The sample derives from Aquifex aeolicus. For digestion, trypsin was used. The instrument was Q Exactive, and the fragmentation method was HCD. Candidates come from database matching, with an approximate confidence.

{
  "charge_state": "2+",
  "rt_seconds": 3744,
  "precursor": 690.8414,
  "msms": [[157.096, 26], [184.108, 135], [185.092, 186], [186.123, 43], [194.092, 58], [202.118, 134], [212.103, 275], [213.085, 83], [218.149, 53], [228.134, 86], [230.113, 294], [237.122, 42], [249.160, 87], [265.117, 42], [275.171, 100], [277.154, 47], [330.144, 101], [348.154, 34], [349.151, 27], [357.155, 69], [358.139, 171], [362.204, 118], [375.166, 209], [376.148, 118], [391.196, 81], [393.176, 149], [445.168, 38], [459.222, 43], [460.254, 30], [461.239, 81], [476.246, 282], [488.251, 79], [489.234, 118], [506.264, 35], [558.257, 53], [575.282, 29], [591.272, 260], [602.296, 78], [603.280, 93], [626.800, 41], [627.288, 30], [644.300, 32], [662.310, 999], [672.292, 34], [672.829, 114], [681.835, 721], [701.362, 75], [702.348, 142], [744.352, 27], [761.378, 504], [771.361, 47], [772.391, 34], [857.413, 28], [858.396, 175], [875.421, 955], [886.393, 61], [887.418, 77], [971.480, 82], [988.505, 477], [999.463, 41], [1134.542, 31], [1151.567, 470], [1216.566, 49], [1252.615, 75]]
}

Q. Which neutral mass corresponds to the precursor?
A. The m/z less the proton mass (1.00728), all multiplied by 2, is 1379.668 Da.

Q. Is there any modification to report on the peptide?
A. No, there is none to report.

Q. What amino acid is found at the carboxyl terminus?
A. It is lysine (K).

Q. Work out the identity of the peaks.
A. y2 = 218.149, y3 = 275.171, y4 = 362.204, y5 = 476.246, y6 = 591.272, y7 = 662.310, y8 = 761.378, y9 = 875.421, y10 = 988.505, y11 = 1151.567, y12 = 1252.615, b2 = 230.113, b3 = 393.176, b4 = 506.264, y5-NH3 = 459.222, y7-H2O = 644.300, y8-NH3 = 744.352, y9-H2O = 857.413, y9-NH3 = 858.396, y10-NH3 = 971.480, y11-NH3 = 1134.542, b2-H2O = 212.103, b2-NH3 = 213.085, b3-H2O = 375.166, b3-NH3 = 376.148, b4-H2O = 488.251, b4-NH3 = 489.234, b5-H2O = 602.296, b5-NH3 = 603.280, b6-H2O = 701.362, b6-NH3 = 702.348, b7-H2O = 772.391, b8-H2O = 887.418, b12-H2O = 1216.566, a2 = 202.118, prec-H2O^2 = 681.835, internal-LN = 228.134, internal-TY-CO = 237.122, internal-YL-CO = 249.160, internal-TY = 265.117, internal-YL = 277.154, internal-YLN = 391.196

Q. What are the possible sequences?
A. QTYLNVADNSGAK
Chance of being right: 99%

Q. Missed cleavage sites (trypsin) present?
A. Missed sites: 0.

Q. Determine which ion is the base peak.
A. m/z 662.310 represents y7, namely the last 7 residues (ADNSGAK), charge 1+.